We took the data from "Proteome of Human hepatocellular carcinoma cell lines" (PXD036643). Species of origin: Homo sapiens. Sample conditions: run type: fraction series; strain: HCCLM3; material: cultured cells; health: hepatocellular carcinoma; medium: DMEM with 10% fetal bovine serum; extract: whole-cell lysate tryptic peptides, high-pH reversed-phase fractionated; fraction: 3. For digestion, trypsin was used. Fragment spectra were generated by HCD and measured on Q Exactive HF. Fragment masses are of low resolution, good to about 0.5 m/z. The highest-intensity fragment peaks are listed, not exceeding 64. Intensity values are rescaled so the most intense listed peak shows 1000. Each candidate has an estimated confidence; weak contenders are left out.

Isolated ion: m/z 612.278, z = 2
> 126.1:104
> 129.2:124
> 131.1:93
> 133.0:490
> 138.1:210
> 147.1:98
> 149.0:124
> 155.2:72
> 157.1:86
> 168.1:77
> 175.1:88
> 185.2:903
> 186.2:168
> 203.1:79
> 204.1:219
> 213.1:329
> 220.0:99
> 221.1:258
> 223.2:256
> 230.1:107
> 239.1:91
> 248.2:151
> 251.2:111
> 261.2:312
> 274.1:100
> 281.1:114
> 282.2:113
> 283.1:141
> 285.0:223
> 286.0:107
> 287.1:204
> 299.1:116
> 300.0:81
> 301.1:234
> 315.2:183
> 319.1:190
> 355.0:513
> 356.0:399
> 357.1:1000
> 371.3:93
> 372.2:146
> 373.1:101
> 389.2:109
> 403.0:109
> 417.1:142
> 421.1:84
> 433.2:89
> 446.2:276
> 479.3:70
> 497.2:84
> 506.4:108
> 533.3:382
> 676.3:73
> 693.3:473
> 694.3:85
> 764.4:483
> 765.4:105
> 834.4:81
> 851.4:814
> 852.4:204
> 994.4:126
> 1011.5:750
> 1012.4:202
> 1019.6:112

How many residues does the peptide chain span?
The peptide is 12 residues long.

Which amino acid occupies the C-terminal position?
K = lysine.

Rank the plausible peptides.
1. VLC[+57.0215]SAC[+57.0215]SGQGGK: very strong, 99%

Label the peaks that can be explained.
147.1 (y1) | 204.1 (y2) | 261.2 (y3) | 389.2 (y4) | 446.2 (y5) | 533.3 (y6) | 693.3 (y7) | 764.4 (y8) | 851.4 (y9) | 1011.5 (y10) | 506.4 (y10++) | 213.1 (b2) | 129.2 (y1-H2O) | 371.3 (y4-H2O) | 372.2 (y4-NH3) | 676.3 (y7-NH3) | 994.4 (y10-NH3) | 185.2 (a2) | 694.3 (y7 iso1) | 765.4 (y8 iso1) | 852.4 (y9 iso1) | 1012.4 (y10 iso1)